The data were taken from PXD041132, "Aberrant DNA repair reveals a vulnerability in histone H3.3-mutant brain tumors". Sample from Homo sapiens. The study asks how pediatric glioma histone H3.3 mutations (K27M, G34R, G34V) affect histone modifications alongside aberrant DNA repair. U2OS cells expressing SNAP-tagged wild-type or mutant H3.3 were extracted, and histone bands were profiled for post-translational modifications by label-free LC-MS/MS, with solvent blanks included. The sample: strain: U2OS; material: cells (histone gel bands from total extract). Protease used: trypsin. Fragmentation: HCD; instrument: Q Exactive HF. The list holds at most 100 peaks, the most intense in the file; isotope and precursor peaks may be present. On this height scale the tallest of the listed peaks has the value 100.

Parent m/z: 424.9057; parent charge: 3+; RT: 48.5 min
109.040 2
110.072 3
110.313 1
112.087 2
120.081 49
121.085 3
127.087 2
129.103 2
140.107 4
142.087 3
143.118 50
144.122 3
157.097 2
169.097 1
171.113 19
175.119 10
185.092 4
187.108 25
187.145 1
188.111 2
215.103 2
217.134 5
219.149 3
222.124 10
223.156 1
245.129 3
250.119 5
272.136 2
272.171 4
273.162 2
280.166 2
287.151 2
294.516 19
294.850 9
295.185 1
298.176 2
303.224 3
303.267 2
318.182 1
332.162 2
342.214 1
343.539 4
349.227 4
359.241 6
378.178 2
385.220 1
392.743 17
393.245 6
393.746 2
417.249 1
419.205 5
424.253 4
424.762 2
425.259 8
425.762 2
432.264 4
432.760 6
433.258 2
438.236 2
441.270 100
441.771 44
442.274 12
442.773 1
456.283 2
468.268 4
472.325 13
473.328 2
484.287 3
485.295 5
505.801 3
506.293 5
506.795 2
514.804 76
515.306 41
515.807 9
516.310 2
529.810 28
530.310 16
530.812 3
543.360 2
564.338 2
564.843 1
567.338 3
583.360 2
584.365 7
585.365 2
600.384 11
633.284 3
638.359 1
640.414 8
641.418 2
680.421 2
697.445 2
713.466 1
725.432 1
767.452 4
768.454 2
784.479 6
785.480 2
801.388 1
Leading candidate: DVFRDPALK(+56.03)R (favoured, 75%)
Observed mass: 1271.695 Da
Peak labels: 175.12 -> y1, 359.24 -> y2, 472.33 -> y3, 543.36 -> y4, 640.41 -> y5, 529.81 -> y8²⁺, 215.10 -> b2, 801.39 -> b7, 342.21 -> y2-NH3, 187.11 -> a2, 419.21 -> int. FRD, 112.09 -> immonium R-NH3, 120.08 -> immonium F, 121.09 -> immonium F isotope, 188.11 -> a2 isotope, 473.33 -> y3 isotope, 530.31 -> y8²⁺ isotope, 530.81 -> y8²⁺ 2nd isotope, 641.42 -> y5 isotope